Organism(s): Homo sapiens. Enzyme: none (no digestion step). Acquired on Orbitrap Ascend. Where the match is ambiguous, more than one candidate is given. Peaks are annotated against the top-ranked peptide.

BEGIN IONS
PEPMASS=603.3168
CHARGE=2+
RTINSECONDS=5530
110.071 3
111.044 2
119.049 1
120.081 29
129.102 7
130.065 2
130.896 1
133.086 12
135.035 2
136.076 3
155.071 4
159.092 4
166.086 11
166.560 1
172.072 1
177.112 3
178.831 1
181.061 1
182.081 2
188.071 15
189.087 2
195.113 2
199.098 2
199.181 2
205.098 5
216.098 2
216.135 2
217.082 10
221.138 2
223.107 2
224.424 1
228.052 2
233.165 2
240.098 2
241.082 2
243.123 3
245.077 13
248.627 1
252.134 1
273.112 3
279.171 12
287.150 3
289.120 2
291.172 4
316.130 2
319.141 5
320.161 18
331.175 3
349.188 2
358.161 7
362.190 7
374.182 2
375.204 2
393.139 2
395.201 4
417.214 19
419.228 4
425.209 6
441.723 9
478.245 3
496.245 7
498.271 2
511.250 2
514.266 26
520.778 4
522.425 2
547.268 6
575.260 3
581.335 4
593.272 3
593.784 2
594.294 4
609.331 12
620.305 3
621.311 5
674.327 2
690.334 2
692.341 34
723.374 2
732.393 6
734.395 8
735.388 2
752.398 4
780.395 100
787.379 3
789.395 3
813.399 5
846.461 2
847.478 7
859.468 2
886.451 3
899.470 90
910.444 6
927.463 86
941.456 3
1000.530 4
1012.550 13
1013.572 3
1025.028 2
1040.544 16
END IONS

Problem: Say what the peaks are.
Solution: y1 166.09, y2 279.17, b3 425.21, b4 496.25, b5 609.33, b6 723.37, b6 2+ 362.19, b7 780.40, b8 927.46, b9 1040.54, b9 2+ 520.78, b8-NH3 910.44, a5 581.34, a7 752.40, a8 899.47, a9 1012.55, internal NGF 319.14, Imm-H 110.07, Imm-F 120.08

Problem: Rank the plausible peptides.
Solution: RMHAINGFLF - firm
Probably co-isolated: KYWDVPPPGF/2 at m/z 603.31, with y2 223.11, y3 320.16, y4 417.21, b3 478.25, y5 514.27, b4 593.27, b5 692.34, b6 789.40, b7 886.45